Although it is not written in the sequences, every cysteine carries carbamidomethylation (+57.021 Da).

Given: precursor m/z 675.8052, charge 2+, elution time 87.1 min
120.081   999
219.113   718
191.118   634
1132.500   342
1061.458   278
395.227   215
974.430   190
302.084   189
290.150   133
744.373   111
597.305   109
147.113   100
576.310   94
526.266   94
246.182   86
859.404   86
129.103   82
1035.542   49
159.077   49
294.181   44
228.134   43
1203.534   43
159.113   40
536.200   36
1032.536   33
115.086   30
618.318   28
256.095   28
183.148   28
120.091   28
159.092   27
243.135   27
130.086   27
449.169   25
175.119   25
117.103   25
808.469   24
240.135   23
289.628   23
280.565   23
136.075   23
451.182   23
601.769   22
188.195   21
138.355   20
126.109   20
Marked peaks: 120.081 is imm(F) | 129.103 is y1-H2O+ | 130.086 is y1-NH3+ | 147.113 is y1+ | 159.077 is int(AS) | 191.118 is a2+ | 219.113 is b2+ | 290.150 is b3+ | 294.181 is y2+ | 395.227 is y3+ | 449.169 is int(DDFA) | 526.266 is y4+ | 597.305 is y5+ | 744.373 is y6+ | 859.404 is y7+ | 974.430 is y8+ | 1061.458 is y9+ | 1132.500 is y10+ | 1203.534 is y11+
Candidates, best first:
* FAASDDFAMTFK (99%)
Modifications: none; Calculated monoisotopic mass: 1349.5962 Da; Precursor mass error: -0.3 ppm; Explained intensity: 80%; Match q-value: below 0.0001; Taxon: Liquorilactobacillus hordei; Observed mass: 1349.596 Da; Stretches of unproven order: none

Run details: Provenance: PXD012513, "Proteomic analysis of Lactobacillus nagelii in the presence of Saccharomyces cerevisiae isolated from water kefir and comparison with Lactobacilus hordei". The sample: organism: Liquorilactobacillus hordei; strain: TMW 1.1822; material: whole culture cells; treatment: none (single culture); time: 10 hour; medium: water kefir medium. The proteins were cleaved with trypsin. Instrument: Q Exactive HF, HCD.